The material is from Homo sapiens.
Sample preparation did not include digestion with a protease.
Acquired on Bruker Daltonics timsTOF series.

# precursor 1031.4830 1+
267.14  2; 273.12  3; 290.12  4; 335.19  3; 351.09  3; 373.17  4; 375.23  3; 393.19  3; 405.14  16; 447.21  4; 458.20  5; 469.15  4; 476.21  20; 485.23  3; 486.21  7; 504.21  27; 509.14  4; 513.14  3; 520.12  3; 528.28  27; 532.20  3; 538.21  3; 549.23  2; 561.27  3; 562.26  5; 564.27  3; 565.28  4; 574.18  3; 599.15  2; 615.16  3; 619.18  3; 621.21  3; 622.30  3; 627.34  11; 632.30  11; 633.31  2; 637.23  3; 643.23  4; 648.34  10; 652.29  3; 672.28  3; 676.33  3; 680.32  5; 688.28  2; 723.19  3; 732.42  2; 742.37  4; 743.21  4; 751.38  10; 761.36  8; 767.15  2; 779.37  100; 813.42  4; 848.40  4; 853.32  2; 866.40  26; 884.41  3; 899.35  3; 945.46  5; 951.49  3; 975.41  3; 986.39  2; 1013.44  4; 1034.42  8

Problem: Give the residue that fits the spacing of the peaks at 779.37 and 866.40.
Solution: For a gap of 87.03, the match is serine (S), with residue mass 87.03.

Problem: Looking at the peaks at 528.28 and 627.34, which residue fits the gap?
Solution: The match is valine (V): gap 99.06, residue mass 99.07.

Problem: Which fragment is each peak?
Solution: y4+ = 528.28; y5+ +V = 627.34; y6+ +D = 742.37; y7+ +A = 813.42; b3+ +SMA = 290.12; b4+ +D = 405.14; b5+ +V = 504.21; b6+ +K = 632.30; b7+ +F = 779.37; b8+ +S = 866.40; b5-H2O+ = 486.21; b7-H2O+ = 761.36; b8-H2O+ = 848.40; a5+ = 476.21; a7+ = 751.38; b6+ M+1 = 633.31

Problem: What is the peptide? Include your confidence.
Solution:
1) SMADVKFSF | confident

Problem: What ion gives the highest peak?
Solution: The ion b7+ accounts for m/z 779.37: the first 7 residues (SMADVKF), charge 1+.

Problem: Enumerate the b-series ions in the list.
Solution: b3, b4, b5, b6, b7 and b8.

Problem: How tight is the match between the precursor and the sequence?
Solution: Taking 1031.4866 as the calculated m/z, the error equals -3.5 ppm.